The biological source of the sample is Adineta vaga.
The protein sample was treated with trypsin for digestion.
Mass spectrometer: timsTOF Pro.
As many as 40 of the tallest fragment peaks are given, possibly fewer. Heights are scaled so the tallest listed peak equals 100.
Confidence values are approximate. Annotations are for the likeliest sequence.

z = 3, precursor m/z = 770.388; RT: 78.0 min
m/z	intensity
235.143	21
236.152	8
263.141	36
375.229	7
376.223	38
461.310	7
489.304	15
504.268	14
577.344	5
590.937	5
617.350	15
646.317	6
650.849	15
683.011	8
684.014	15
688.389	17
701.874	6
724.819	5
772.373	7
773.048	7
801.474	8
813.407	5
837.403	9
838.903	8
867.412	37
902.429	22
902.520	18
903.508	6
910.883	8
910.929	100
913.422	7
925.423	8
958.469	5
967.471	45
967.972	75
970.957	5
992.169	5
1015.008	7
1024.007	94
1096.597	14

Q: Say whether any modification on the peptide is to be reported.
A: Yes, it carries carbamidomethylation on C7.

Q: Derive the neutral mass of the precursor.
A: The neutral mass is 2308.142 Da, from (m/z − 1.00728) × 3.

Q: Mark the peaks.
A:
375.229: y3+ +LDK
504.268: y4+ +E
617.350: y5+ +I
688.389: y6+ +A
801.474: y7+ +L
902.520: y8+ +T
1096.597: y10+ +GH
650.849: y12++ +GF
838.903: y15++ +C[Carbamidomethyl]DT
867.412: y16++ +G
910.929: y17++ +S
967.471: y18++ +I
1024.007: y19++ +L
683.011: y19+++
263.141: b2+ +YV
376.223: b3+ +L
489.304: b4+ +I
967.972: b18++
958.469: y18-H2O++
1015.008: y19-H2O++
235.143: a2+
461.310: a4+

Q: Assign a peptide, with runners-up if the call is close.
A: YVLISGC[Carbamidomethyl]DTGFGHTLAIELDK
Conf.: 99%